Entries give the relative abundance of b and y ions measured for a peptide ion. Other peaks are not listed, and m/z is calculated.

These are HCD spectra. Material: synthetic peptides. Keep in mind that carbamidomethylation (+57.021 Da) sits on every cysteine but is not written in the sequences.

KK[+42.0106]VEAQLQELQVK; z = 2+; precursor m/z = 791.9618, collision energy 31
147.113	24	y1
246.181	32	y2
299.208	44	b2
363.711	3	b6^2+
374.240	24	y3
398.276	34	b3
420.253	4	b7^2+
484.282	15	b8^2+
487.324	31	y4
527.319	14	b4
548.803	40	b9^2+
598.356	17	b5
605.346	10	b10^2+
616.366	23	y5
669.375	15	b11^2+
718.909	10	b12^2+
726.414	28	b6
727.914	13	y12^2+
744.425	21	y6
839.499	24	b7
857.509	22	y7
967.557	25	b8
985.568	24	y8
1056.605	52	y9
1096.600	34	b9
1185.647	77	y10
1209.684	29	b10
1284.716	100	y11
1337.742	18	b11
1436.811	5	b12
1454.821	27	y12

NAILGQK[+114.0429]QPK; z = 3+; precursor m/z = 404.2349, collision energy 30
147.113	17	y1
186.087	60	b2
244.166	88	y2
299.171	39	b3
307.685	3	y4^2+
371.714	35	y5^2+
372.224	31	y3
400.225	44	y6^2+
412.255	3	b4
456.767	87	y7^2+
513.309	6	y8^2+
548.827	4	y9^2+
614.362	50	y4
742.421	26	y5
799.442	100	y6
912.526	26	y7

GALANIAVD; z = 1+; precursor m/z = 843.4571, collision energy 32
233.113	23	y2
242.150	86	b3
313.187	67	b4
427.230	98	b5
540.314	100	b6
611.351	56	b7
710.420	30	b8